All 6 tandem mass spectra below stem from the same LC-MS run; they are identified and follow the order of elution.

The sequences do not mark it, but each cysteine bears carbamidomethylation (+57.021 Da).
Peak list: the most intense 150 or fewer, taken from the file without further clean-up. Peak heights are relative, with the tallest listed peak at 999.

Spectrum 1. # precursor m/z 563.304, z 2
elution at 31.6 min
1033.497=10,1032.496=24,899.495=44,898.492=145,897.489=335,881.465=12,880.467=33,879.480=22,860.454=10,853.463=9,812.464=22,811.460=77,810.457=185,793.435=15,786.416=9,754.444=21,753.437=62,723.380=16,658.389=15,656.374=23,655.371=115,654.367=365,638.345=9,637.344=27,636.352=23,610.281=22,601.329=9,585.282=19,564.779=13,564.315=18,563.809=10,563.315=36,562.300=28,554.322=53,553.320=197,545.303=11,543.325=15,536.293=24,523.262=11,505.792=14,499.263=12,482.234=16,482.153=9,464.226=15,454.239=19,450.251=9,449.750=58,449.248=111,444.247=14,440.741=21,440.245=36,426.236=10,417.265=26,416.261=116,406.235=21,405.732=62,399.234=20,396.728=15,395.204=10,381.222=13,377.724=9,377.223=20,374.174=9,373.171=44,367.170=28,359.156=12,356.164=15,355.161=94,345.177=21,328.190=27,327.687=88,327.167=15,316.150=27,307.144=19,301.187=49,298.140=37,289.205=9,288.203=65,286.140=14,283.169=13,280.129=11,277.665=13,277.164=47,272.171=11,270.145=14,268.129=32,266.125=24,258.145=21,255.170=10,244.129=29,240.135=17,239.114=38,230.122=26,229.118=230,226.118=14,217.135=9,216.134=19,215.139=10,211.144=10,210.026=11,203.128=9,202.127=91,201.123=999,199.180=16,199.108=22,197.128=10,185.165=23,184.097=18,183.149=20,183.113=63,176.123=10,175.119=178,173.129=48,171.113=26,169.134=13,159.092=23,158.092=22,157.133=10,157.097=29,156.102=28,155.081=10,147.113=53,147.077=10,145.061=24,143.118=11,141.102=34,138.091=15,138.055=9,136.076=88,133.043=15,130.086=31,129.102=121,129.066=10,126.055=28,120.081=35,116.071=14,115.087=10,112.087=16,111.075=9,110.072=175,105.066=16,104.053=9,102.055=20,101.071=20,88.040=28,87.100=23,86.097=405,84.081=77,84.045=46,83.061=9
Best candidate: DLSGVTHQLR (99%)
Bonds covered: 9 of 9
Explained peaks:
175.119,y1
288.203,y2
416.261,y3
553.320,y4
654.367,y5
327.687,y5^2
753.437,y6
377.223,y6^2
810.457,y7
405.732,y7^2
897.489,y8
449.248,y8^2
505.792,y9^2
229.118,b2
316.150,b3
373.171,b4
158.092,y1-NH3
399.234,y3-NH3
536.293,y4-NH3
636.352,y5-H2O
637.344,y5-NH3
793.435,y7-NH3
396.728,y7-H2O^2
879.480,y8-H2O
880.467,y8-NH3
440.245,y8-H2O^2
298.140,b3-H2O
355.161,b4-H2O
88.040,a1
201.123,a2
345.177,a4
129.102,internal-GV-CO
145.061,internal-SG
157.097,internal-GV
226.118,internal-SGV-H2O
239.114,internal-TH
240.135,internal-LSG-H2O
244.129,internal-SGV
258.145,internal-LSG
266.125,internal-HQ
367.170,internal-THQ
395.204,internal-GVTH
84.045,immonium Q-NH3
86.097,immonium L/I
101.071,immonium Q
110.072,immonium H
112.087,immonium R-NH3
87.100,immonium L/I M+1
111.075,immonium H M+1
176.123,y1 M+1
202.127,a2 M+1
203.128,a2 M+2
230.122,b2 M+1
289.205,y2 M+1
328.190,y5^2 M+1
356.164,b4-H2O M+1
374.174,b4 M+1
377.724,y6^2 M+1
406.235,y7^2 M+1
417.265,y3 M+1
449.750,y8^2 M+1
450.251,y8^2 M+2
554.322,y4 M+1
638.345,y5-NH3 M+1
655.371,y5 M+1
656.374,y5 M+2
754.444,y6 M+1
811.460,y7 M+1
812.464,y7 M+2
881.465,y8-NH3 M+1
898.492,y8 M+1
899.495,y8 M+2

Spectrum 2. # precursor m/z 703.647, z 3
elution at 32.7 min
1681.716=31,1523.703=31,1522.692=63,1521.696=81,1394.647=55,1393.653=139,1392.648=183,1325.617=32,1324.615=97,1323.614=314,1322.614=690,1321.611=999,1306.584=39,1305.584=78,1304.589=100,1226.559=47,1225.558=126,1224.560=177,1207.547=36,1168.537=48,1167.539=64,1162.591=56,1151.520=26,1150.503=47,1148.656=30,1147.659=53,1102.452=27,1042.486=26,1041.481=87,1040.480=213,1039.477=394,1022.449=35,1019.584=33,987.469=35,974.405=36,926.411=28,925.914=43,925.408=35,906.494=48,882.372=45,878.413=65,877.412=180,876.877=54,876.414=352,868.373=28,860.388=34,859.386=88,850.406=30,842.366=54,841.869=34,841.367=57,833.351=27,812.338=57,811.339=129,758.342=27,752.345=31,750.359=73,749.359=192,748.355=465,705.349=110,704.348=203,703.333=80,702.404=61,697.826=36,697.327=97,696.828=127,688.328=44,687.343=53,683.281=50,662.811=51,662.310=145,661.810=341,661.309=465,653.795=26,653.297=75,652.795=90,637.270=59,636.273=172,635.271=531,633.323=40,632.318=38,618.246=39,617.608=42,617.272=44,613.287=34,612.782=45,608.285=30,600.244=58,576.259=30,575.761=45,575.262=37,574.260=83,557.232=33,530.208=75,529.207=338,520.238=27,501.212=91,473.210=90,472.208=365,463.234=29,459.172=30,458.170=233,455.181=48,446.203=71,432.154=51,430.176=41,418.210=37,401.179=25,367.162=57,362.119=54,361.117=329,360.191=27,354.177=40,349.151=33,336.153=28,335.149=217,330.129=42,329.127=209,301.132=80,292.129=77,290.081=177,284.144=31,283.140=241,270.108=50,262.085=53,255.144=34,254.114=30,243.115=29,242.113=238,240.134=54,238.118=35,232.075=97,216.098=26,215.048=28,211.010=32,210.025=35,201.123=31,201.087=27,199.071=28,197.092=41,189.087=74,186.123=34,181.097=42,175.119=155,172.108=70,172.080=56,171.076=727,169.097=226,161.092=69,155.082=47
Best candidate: STAPACEAPGQYQLYHCR (99%)
Bonds covered: 16 of 17
Explained peaks:
175.119,y1
335.149,y2
472.208,y3
635.271,y4
748.355,y5
876.414,y6
1039.477,y7
520.238,y7^2
1167.539,y8
1224.560,y9
612.782,y9^2
1321.611,y10
661.309,y10^2
1392.648,y11
696.828,y11^2
1521.696,y12
1681.716,y13
841.367,y13^2
876.877,y14^2
925.408,y15^2
617.272,y15^3
189.087,b2
455.181,y3-NH3
618.246,y4-NH3
859.386,y6-NH3
1022.449,y7-NH3
1150.503,y8-NH3
575.761,y8-NH3^2
1304.589,y10-NH3
652.795,y10-NH3^2
752.345,y12-H2O^2
868.373,y14-NH3^2
171.076,b2-H2O
242.113,b3-H2O
161.092,a2
155.082,internal-PG
169.097,internal-AP
201.087,internal-EA
232.075,internal-AC
240.134,internal-APA
262.085,internal-CE-CO
283.140,internal-PGQ
290.081,internal-CE
292.129,internal-QY
301.132,internal-YH
329.127,internal-PAC
349.151,internal-GQY
354.177,internal-APGQ
361.117,internal-ACE
432.154,internal-ACEA
446.203,internal-PGQY
458.170,internal-PACE
529.207,internal-PACEA
574.260,internal-PGQYQ
687.343,internal-PGQYQL
172.080,b2-H2O M+1
243.115,b3-H2O M+1
284.144,internal-PGQ M+1
330.129,internal-PAC M+1
336.153,y2 M+1
362.119,internal-ACE M+1
459.172,internal-PACE M+1
473.210,y3 M+1
530.208,internal-PACEA M+1
575.262,internal-PGQYQ M+1
576.259,y8-NH3^2 M+1
613.287,y9^2 M+1
617.608,y15^3 M+1
636.273,y4 M+1
653.297,y10-NH3^2 M+1
653.795,y10-NH3^2 M+2
661.810,y10^2 M+1
662.310,y10^2 M+2
662.811,y10^2 M+3
697.327,y11^2 M+1
697.826,y11^2 M+2
749.359,y5 M+1
750.359,y5 M+2
841.869,y13^2 M+1
842.366,y13^2 M+2
860.388,y6-NH3 M+1
877.412,y6 M+1
878.413,y6 M+2
925.914,y15^2 M+1
926.411,y15^2 M+2
1040.480,y7 M+1
1041.481,y7 M+2
1042.486,y7 M+3
1168.537,y8 M+1
1225.558,y9 M+1
1226.559,y9 M+2
1305.584,y10-NH3 M+1
1306.584,y10-NH3 M+2
1322.614,y10 M+1
1323.614,y10 M+2
1324.615,y10 M+3
1393.653,y11 M+1
1394.647,y11 M+2
1522.692,y12 M+1
1523.703,y12 M+2

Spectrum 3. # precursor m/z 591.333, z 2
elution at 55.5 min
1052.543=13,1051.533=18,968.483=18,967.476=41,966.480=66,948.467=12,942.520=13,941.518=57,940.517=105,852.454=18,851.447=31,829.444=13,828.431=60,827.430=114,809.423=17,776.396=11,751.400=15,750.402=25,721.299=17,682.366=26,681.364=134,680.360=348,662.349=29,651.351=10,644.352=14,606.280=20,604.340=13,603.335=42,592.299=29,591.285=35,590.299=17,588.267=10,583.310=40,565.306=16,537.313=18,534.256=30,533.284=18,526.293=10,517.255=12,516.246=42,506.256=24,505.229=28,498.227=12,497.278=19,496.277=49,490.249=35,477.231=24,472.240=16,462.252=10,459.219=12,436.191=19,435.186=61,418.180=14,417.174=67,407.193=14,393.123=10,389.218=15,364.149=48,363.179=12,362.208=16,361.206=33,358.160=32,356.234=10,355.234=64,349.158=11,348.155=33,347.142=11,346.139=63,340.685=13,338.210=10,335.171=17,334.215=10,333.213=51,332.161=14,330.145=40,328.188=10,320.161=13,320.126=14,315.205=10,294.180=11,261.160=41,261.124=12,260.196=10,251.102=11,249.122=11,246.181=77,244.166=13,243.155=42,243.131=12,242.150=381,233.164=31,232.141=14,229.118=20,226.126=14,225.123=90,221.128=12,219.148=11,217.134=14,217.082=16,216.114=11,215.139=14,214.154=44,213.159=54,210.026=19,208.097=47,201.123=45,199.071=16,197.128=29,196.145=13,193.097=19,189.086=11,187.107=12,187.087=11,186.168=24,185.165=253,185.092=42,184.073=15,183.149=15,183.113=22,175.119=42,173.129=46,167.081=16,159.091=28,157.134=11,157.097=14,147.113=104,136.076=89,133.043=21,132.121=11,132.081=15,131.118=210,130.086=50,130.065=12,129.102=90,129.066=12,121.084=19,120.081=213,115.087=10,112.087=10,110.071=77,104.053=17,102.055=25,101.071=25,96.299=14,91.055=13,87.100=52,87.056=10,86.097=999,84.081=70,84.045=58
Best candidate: LQLFPSYSVK (99%)
Bonds covered: 8 of 9
Explained peaks:
147.113,y1
246.181,y2
333.213,y3
496.277,y4
583.310,y5
680.360,y6
340.685,y6^2
827.430,y7
940.517,y8
242.150,b2
355.234,b3
129.102,y1-H2O
130.086,y1-NH3
315.205,y3-H2O
662.349,y6-H2O
809.423,y7-H2O
462.252,y8-NH3^2
225.123,b2-NH3
338.210,b3-NH3
214.154,a2
157.097,internal-PS-CO
167.081,internal-PS-H2O
185.092,internal-PS
187.107,internal-SV
233.164,internal-LF-CO
251.102,internal-SY
261.160,internal-LF
330.145,internal-PSY-H2O
332.161,internal-FPS
348.155,internal-PSY
389.218,internal-QLF
435.186,internal-PSYS
534.256,internal-PSYSV
84.045,immonium Q-NH3
84.081,immonium K-NH3
86.097,immonium L/I
101.071,immonium Q
120.081,immonium F
136.076,immonium Y
87.100,immonium L/I M+1
121.084,immonium F M+1
226.126,b2-NH3 M+1
243.155,b2 M+1
334.215,y3 M+1
349.158,internal-PSY M+1
356.234,b3 M+1
436.191,internal-PSYS M+1
497.278,y4 M+1
681.364,y6 M+1
682.366,y6 M+2
828.431,y7 M+1
941.518,y8 M+1
942.520,y8 M+2
Likely also present: LVDTFLEDVK [z=2] - b2 213.159, b3 328.188, y3 361.206, y4 490.249, y5 603.335, y6 750.402, y7 851.447, y8 966.480

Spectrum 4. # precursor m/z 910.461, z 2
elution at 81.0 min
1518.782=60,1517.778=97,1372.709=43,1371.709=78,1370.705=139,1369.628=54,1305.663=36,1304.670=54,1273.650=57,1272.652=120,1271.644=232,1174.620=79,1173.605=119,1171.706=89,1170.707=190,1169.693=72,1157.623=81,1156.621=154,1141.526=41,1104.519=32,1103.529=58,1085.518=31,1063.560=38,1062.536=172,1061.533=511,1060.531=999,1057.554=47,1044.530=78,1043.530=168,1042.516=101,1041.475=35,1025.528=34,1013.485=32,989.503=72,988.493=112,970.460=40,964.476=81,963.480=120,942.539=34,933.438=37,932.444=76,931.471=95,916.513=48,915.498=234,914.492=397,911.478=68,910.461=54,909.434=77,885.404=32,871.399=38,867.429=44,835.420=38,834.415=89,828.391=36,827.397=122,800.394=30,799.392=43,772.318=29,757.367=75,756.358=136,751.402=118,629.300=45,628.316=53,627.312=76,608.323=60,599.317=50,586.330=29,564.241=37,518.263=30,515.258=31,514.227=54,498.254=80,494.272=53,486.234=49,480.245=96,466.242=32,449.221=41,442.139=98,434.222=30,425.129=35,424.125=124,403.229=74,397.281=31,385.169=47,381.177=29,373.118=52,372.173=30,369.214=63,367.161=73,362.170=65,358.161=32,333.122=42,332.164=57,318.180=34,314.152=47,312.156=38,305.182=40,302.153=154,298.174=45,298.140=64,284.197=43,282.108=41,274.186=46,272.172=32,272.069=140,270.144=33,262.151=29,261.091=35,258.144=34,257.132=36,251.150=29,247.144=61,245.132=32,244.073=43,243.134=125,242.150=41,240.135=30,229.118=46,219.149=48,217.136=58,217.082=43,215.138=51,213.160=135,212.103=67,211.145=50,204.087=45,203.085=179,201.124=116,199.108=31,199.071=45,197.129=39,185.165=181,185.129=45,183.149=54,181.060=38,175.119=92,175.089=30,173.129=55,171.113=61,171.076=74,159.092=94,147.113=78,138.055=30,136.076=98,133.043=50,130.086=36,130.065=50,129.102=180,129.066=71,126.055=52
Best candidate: ESVSLMLPPDGFLEASK (99%)
Bonds covered: 8 of 16
Explained peaks:
147.113,y1
305.182,y3
434.222,y4
751.402,y7
963.480,y9
1060.531,y10
1173.605,y11
217.082,b2
129.102,y1-H2O
130.086,y1-NH3
1042.516,y10-H2O
199.071,b2-H2O
298.140,b3-H2O
385.169,b4-H2O
498.254,b5-H2O
629.300,b6-H2O
910.461,p^2
314.152,internal-SLM-H2O
318.180,internal-GFL
332.164,internal-SLM
367.161,internal-PPDG
514.227,internal-PPDGF
627.312,internal-PPDGFL
628.316,internal-PPDGFL M+1
964.476,y9 M+1
1061.533,y10 M+1
1062.536,y10 M+2

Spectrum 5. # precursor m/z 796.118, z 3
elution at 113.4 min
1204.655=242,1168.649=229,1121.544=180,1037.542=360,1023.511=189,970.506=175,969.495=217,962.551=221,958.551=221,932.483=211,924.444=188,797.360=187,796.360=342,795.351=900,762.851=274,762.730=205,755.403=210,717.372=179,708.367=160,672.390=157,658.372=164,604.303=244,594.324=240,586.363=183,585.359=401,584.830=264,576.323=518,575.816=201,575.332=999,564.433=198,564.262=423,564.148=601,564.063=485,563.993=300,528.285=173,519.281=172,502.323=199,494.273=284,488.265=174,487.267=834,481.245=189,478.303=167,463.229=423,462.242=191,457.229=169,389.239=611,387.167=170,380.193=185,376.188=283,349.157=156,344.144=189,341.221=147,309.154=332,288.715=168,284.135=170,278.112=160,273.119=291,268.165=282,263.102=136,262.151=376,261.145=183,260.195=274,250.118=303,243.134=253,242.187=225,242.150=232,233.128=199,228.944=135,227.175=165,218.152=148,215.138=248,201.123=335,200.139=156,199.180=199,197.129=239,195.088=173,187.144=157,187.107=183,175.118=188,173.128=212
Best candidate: GHPGIIPPNATLIFDVELLKLE (99%)
Bonds covered: 11 of 21
Explained peaks:
261.145,y2
389.239,y3
502.323,y4
958.551,y8
195.088,b2
349.157,b4
462.242,b5
575.332,b6
672.390,b7
528.285,b11^2
1168.649,b12
584.830,b12^2
243.134,y2-H2O
1037.542,b11-H2O
519.281,b11-H2O^2
575.816,b12-H2O^2
576.323,b12-NH3^2
268.165,internal-PGI
309.154,internal-PPN
344.144,internal-DVE
376.188,internal-IFD
380.193,internal-PPNA
457.229,internal-DVEL
594.324,internal-PPNATL
Likely also present: TGNLNQLIEEFLAK [z=2] - y2 218.152, b3 273.119, y4 478.303, y8 962.551, y10 1204.655

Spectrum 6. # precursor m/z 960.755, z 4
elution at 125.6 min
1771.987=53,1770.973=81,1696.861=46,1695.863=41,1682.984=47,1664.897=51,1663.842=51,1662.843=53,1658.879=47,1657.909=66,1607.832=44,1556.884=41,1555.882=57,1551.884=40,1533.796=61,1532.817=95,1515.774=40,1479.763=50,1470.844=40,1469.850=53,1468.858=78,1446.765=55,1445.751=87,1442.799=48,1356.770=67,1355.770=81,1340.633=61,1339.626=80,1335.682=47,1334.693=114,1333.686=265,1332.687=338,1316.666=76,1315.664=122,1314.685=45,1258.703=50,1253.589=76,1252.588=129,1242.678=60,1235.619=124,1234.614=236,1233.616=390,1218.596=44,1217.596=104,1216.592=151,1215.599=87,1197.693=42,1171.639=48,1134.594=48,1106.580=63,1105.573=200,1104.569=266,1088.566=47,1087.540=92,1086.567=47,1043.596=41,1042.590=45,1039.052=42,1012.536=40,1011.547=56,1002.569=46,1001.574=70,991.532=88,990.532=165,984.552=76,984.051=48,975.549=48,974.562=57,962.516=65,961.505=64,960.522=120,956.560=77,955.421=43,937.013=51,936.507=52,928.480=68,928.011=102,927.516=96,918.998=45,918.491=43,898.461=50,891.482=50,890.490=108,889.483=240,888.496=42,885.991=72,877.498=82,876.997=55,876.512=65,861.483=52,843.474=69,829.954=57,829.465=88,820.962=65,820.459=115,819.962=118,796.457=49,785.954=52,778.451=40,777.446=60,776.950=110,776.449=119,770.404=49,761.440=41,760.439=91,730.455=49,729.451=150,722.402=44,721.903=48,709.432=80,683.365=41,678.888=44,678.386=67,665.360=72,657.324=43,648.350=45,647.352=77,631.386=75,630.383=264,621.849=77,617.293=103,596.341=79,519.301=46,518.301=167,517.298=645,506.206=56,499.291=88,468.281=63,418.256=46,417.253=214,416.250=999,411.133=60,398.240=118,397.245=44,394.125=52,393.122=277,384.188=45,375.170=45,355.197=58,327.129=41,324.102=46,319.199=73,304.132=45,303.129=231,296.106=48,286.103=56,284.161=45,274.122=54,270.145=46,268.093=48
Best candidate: SQSPGSLLQLPHVEALLTLCYSIVENTCVITPTAK (99%)
Bonds covered: 21 of 34
Explained peaks:
319.199,y3
416.250,y4
517.298,y5
630.383,y6
729.451,y7
889.483,y8
990.532,y9
1104.569,y10
1233.616,y11
1332.687,y12
1445.751,y13
1532.817,y14
1695.863,y15
303.129,b3
657.324,b7
770.404,b8
898.461,b9
1011.547,b10
1657.909,b16
1770.973,b17
885.991,b17^2
936.507,b18^2
398.240,y4-H2O
499.291,y5-H2O
1086.567,y10-H2O
1087.540,y10-NH3
1215.599,y11-H2O
1216.592,y11-NH3
1314.685,y12-H2O
1315.664,y12-NH3
1515.774,y14-NH3
286.103,b3-NH3
876.997,b17-H2O^2
927.516,b18-H2O^2
984.051,b19-H2O^2
984.552,b19-NH3^2
270.145,internal-PTA
274.122,internal-LC
296.106,internal-CY-CO
324.102,internal-CY
355.197,internal-PGSL
375.170,internal-TLC
393.122,internal-CYS-H2O
411.133,internal-CYS
468.281,internal-PGSLL
596.341,internal-PGSLLQ
647.352,internal-PHVEAL
304.132,b3 M+1
394.125,internal-CYS-H2O M+1
417.253,y4 M+1
418.256,y4 M+2
518.301,y5 M+1
519.301,y5 M+2
631.386,y6 M+1
648.350,internal-PHVEAL M+1
730.455,y7 M+1
877.498,b17-H2O^2 M+1
890.490,y8 M+1
928.011,b18-H2O^2 M+1
937.013,b18^2 M+1
991.532,y9 M+1
1105.573,y10 M+1
1106.580,y10 M+2
1217.596,y11-NH3 M+1
1218.596,y11-NH3 M+2
1234.614,y11 M+1
1235.619,y11 M+2
1316.666,y12-NH3 M+1
1333.686,y12 M+1
1334.693,y12 M+2
1446.765,y13 M+1
1696.861,y15 M+1
1771.987,b17 M+1

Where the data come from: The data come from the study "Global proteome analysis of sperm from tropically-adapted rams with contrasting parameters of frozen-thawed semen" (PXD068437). The sample was sourced from Ovis aries. Experimental condition: strain: hair sheep. Proteins were proteolysed with trypsin. Spectra from Q Exactive Plus.